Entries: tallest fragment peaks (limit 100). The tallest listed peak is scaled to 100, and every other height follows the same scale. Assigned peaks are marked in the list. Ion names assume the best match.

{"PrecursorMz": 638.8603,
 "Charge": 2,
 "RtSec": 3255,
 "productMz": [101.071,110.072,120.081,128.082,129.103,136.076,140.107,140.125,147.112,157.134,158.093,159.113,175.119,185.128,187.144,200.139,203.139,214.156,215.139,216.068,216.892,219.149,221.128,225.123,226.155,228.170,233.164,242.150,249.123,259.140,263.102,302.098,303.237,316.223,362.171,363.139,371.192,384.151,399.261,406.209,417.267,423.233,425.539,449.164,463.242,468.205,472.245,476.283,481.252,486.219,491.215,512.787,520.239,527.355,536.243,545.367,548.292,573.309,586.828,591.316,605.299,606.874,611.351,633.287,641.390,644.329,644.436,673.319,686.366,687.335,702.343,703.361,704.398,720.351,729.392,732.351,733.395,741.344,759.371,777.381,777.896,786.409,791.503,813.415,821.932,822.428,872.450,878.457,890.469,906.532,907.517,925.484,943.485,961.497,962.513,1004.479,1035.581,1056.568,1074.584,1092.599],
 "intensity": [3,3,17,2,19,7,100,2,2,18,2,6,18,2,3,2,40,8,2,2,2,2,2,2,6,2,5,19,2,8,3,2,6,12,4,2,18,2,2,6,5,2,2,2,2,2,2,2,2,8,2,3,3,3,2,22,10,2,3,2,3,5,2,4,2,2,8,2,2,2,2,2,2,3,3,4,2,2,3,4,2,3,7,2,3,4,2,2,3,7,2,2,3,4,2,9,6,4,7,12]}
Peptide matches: no confident match
Observed mass: 1275.706 Da

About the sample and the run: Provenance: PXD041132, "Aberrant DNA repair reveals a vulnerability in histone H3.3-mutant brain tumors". Sample from Homo sapiens. Conditions of this sample: strain: U2OS; material: cells (histone gel bands from total extract). The peptides result from digestion with trypsin. MS/MS on Q Exactive HF, fragmentation by HCD.